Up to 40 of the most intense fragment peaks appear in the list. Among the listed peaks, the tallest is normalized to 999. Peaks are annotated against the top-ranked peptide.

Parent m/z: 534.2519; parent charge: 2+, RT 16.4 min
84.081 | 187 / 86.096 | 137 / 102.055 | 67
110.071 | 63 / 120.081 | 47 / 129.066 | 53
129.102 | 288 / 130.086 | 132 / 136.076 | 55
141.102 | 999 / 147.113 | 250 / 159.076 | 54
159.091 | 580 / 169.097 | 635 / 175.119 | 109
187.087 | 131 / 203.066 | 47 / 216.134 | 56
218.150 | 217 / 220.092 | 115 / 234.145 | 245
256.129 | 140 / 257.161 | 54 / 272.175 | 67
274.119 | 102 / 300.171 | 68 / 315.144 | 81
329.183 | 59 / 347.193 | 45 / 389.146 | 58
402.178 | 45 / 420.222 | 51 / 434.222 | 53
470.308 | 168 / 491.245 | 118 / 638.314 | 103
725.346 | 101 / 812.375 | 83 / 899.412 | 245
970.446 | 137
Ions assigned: immonium K-NH3 84.081, immonium E 102.055, immonium F 120.081, y1-H2O+ 129.102, y1-NH3+ 130.086, a2+ 141.102, y1+ 147.113, int. AS 159.076, b2+ 169.097, y2+ 218.150, b3+ 256.129, y3-H2O+ 329.183, y3+ 347.193, y4+ 434.222, y5+ 491.245, y6+ 638.314, y7+ 725.346, y8+ 812.375, y9+ 899.412, y10+ 970.446
Rank 1: PASSSFGSEAK
Confidence: 99%
Chemical formula: C45H70N12O18 | Monoisotopic mass: 1066.4931 Da | Explained intensity: 63% | From protein: Ribosomal biogenesis protein LAS1L (LAS1L, Q9Y4W2) | Position in protein: 541-551 | Measured neutral mass: 1066.489 Da | Stretches of unproven order: none

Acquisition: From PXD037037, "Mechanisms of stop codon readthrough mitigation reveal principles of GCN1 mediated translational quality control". Species in the dataset: Caenorhabditis elegans and Homo sapiens. Digestion: trypsin. These are HCD spectra acquired on Q Exactive HF.